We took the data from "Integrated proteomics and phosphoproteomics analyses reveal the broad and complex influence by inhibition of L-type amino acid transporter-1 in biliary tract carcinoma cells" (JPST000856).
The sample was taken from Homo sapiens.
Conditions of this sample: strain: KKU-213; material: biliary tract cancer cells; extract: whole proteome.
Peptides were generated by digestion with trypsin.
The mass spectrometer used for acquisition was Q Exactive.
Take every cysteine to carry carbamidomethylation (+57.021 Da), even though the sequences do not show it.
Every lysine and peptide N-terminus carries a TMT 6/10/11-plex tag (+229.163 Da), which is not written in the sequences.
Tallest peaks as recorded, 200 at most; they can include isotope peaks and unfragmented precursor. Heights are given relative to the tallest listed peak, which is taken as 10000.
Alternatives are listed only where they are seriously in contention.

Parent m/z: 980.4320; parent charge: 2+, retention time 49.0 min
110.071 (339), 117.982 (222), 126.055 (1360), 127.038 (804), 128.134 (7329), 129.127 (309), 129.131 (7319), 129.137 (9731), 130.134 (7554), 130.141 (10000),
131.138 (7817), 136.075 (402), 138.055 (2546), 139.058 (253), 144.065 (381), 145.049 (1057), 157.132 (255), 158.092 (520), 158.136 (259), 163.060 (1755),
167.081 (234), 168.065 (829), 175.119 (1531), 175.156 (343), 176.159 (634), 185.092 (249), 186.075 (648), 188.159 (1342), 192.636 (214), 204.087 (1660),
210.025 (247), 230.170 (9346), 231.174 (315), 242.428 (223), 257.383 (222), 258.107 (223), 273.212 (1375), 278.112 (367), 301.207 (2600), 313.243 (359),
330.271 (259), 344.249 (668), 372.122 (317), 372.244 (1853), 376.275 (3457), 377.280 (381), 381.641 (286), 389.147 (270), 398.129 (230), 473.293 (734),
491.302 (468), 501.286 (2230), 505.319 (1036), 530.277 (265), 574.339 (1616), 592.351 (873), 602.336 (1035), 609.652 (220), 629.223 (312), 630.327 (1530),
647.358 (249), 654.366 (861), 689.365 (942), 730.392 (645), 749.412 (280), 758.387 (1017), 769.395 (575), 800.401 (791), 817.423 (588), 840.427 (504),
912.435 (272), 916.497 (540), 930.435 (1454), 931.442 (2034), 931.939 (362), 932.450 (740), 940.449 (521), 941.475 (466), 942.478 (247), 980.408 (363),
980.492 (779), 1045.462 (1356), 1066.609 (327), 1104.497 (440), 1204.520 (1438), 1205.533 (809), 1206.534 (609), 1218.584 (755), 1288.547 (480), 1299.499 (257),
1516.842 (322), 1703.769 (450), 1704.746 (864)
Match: AAEEQGDDQDS(ph)EK, secure
Modified residues: phosphorylation on S11; Molecular formula: C70[13C]8H125N18[15N]2O36P; Calculated monoisotopic mass: 1958.8512 Da; Precursor error: -0.9 ppm; Bonds covered: 10 of 12; From protein: Heterogeneous nuclear ribonucleoprotein U-like protein 2 (HNRNPUL2, Q1KMD3); Position in protein: 175-187; Protein's organism: Homo sapiens; Observed mass: 1958.849 Da
Fragment annotation:
128.134: reporter ion
129.127: reporter ion
129.131: reporter ion
129.137: reporter ion
130.134: reporter ion
130.141: reporter ion
131.138: reporter ion
230.170: intact tag
231.174: intact tag+i
273.212: a1
301.207: b1
344.249: a2
372.244: b2
376.275: y1
377.280: y1+i
473.293: a3
501.286: b3
505.319: y2
574.339: y3-98
602.336: a4
630.327: b4
689.365: y4-98
730.392: a5
758.387: b5
817.423: y5-98
930.435: b7
931.442: precursor-98(2+)
931.939: precursor-98(2+)+i
1045.462: b8
1104.497: y8-98
1288.547: b10